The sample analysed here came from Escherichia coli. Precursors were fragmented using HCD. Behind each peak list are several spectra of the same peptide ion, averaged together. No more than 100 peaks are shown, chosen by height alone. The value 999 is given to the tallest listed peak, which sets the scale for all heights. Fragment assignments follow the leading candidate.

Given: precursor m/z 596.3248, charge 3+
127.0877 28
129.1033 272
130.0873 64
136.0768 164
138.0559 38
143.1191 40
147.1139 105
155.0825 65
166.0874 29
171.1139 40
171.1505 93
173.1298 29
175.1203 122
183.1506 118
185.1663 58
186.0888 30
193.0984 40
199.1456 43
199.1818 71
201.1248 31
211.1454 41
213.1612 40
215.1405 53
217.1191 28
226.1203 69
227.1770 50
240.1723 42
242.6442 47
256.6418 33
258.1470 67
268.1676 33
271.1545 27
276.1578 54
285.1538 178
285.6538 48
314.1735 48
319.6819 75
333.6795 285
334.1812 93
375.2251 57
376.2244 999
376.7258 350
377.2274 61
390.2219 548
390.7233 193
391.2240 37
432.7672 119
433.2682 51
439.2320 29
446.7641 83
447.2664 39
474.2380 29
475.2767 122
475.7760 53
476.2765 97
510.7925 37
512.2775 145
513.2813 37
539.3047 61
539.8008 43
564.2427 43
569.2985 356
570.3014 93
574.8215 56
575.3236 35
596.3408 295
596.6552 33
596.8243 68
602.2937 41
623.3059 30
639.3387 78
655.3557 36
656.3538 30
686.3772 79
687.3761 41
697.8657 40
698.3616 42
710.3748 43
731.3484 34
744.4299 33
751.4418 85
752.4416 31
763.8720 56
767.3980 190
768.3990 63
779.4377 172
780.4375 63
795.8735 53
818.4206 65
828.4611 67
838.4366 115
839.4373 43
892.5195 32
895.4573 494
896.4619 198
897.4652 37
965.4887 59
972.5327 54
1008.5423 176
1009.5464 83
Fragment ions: y1+ +K (147.1139), y2+ +E (276.1578), y5+ +YTV (639.3387), y6+ +A (710.3748), y7+ +G (767.3980), y8+ +A (838.4366), y9+ +G (895.4573), y10+ +I (1008.5423), b4+ (512.2775), b4++ (256.6418), b5+ +G (569.2985), b5++ (285.1538), b6++ +P (333.6795), b7+ +I (779.4377), b7++ (390.2219), b8+ +I (892.5195), b8++ (446.7641), b9++ +G (475.2767), b10++ +A (510.7925), b11++ +G (539.3047), b12++ +A (574.8215), y1-H2O+ (129.1033), y1-NH3+ (130.0873), y2-H2O+ (258.1470), y9-H2O++ (439.2320), b14-NH3++ (698.3616), a7+ (751.4418), internal GP-CO (127.0877), internal IG-CO (143.1191), internal GP (155.0825), internal IG (171.1139), internal TV-CO (173.1298), internal PI-CO (183.1506), internal GAG (186.0888), internal II-CO (199.1818), internal TV (201.1248), internal PI (211.1454), internal II (227.1770), internal GPI (268.1676), imm. Y (136.0768), b5++ M+1 (285.6538), b6++ M+1 (334.1812), b7++ M+1 (390.7233), b7++ M+2 (391.2240), b8++ M+1 (447.2664), b9++ M+1 (475.7760), b4+ M+1 (513.2813), b11++ M+1 (539.8008), b5+ M+1 (570.3014), b12++ M+1 (575.3236), a7+ M+1 (752.4416), y7+ M+1 (768.3990), b7+ M+1 (780.4375), y8+ M+1 (839.4373), y9+ M+1 (896.4619), y9+ M+2 (897.4652), y10+ M+1 (1009.5464)
Candidate: ARFHGPIIGAGAYTVEK (secure, 99%)
Modified residues: none; Calculated mass: 1785.9526 Da; Bond coverage: 11 of 16; From protein: N-ethylmaleimide reductase (nemA, P77258); Position in protein: 292-308; Stretches of unproven order: A1-H4, Y13-V15